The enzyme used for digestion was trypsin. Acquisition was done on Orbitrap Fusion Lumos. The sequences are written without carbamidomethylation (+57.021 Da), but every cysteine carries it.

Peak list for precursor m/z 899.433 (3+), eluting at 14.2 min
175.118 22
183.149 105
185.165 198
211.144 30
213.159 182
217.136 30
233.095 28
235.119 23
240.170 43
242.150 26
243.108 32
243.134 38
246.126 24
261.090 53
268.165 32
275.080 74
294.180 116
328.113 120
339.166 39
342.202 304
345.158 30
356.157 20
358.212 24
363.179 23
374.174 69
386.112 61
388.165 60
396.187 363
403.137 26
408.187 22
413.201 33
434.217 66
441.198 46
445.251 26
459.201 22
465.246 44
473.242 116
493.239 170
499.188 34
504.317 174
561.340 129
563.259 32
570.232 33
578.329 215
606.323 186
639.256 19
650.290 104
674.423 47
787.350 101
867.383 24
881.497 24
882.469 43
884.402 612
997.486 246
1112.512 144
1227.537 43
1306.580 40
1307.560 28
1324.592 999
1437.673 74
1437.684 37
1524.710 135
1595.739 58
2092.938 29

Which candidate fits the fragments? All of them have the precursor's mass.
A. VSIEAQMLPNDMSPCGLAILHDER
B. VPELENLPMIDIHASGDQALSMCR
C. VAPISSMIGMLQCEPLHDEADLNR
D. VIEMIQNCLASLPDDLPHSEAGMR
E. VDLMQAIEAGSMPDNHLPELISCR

VIEMIQNCLASLPDDLPHSEAGMR, labeled D. Matched b and y ions stand at 1 for A, 1 for B, 2 for C, 17 for D and 1 for E.

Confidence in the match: 99%
Peak identities:
y1	175.118
y3	363.179
y4	434.217
y5	563.259
y6	650.290
y7	787.350
y8	884.402
y9	997.486
y10	1112.512
y11	1227.537
y12	1324.592
y13	1437.684
y14	1524.710
y15	1595.739
b2	213.159
b3	342.202
b4	473.242
y8-NH3	867.383
y12-H2O	1306.580
y12-NH3	1307.560
y19-H2O	2092.938
a2	185.165
LP-CO internal	183.149
LP internal	211.144
EM-CO internal	233.095
PH internal	235.119
IQ internal	242.150
QN internal	243.108
IE internal	243.134
EM internal	261.090
NC internal	275.080
PDD internal	328.113
CLA internal	345.158
IEM internal	374.174
NCL internal	388.165
QNC internal	403.137
SLPD internal	413.201
LPDD internal	441.198
NCLA internal	459.201